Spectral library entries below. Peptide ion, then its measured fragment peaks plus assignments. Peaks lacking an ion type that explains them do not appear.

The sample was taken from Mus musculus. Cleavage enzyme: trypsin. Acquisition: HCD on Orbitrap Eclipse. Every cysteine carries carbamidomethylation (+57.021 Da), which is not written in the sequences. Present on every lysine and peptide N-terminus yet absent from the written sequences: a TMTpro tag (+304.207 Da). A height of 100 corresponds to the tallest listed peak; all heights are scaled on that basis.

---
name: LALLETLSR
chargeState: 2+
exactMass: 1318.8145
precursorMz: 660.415
ms2:
  158.092: 15  # y1-NH3
  175.119: 75  # y1
  245.125: 24  # y2-NH3
  262.152: 14  # y2
  305.214: 23  # tag ion
  344.182: 13  # int(LET)
  358.208: 9  # y3-NH3
  375.235: 13  # y3
  390.304: 30  # a1
  418.299: 52  # b1
  458.270: 9  # y4-H2O
  476.283: 65  # y4
  489.336: 45  # b2
  602.420: 100  # b3
  605.325: 17  # y5
  651.409: 39  # parent-H2O(2+)
  715.504: 66  # b4
  718.409: 27  # y6
  831.497: 36  # y7
  844.547: 67  # b5
  902.530: 90  # y8
  927.583: 30  # b6-H2O
  945.593: 50  # b6
  1040.666: 13  # b7-H2O
  1058.678: 9  # b7
Certainty: 99%

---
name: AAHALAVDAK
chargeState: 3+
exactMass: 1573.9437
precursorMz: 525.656
ms2:
  110.071: 17  # imm. H
  157.134: 2  # int(AL-CO)
  185.128: 3  # int(AL)
  256.166: 2  # int(ALA)
  292.678: 100  # b3(2+)
  305.215: 3  # tag ion
  328.196: 81  # b4(2+)
  376.252: 5  # b1
  384.738: 29  # b5(2+)
  419.294: 2  # a2
  420.257: 20  # b6(2+)
  447.289: 44  # b2
  451.320: 16  # y1
  522.357: 22  # y2
  527.305: 4  # b8(2+)
  556.353: 3  # a3
  584.348: 10  # b3
  619.374: 1  # y3-H2O
  637.385: 32  # y3
  655.385: 7  # b4
  719.426: 8  # y4-NH3
  736.453: 17  # y4
  768.470: 2  # b5
  807.490: 17  # y5
  839.506: 1  # b6
  920.574: 5  # y6
  991.612: 2  # y7
Certainty: 99%

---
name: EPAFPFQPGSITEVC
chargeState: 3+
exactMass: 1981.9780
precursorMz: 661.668
ms2:
  120.081: 26  # imm. F
  155.082: 8  # int(PG)
  179.049: 56  # y1
  201.123: 3  # int(SI)
  217.134: 19  # int(FP-CO)
  224.103: 13  # int(PGS-H2O)
  231.098: 7  # int(TE)
  242.114: 18  # int(PGS)
  245.128: 16  # int(FP)
  276.135: 5  # int(FQ)
  278.117: 15  # y2
  305.215: 4  # tag ion
  355.198: 5  # int(PGSI)
  373.187: 26  # int(PFQ)
  406.262: 6  # a1
  434.257: 71  # b1
  520.255: 2  # int(FPFQ)
  531.310: 7  # b2
  574.352: 15  # a3
  584.337: 2  # b3-H2O
  585.288: 8  # int(PGSITE)
  602.347: 76  # b3
  614.293: 2  # int(PFQPGS)
  688.345: 3  # int(PAFPFQ)
  721.420: 28  # a4
  749.415: 100  # b4
  862.397: 3  # y8
  965.538: 5  # a6
  993.535: 12  # b6
  1093.598: 4  # a7
  1121.594: 17  # b7
Certainty: 99%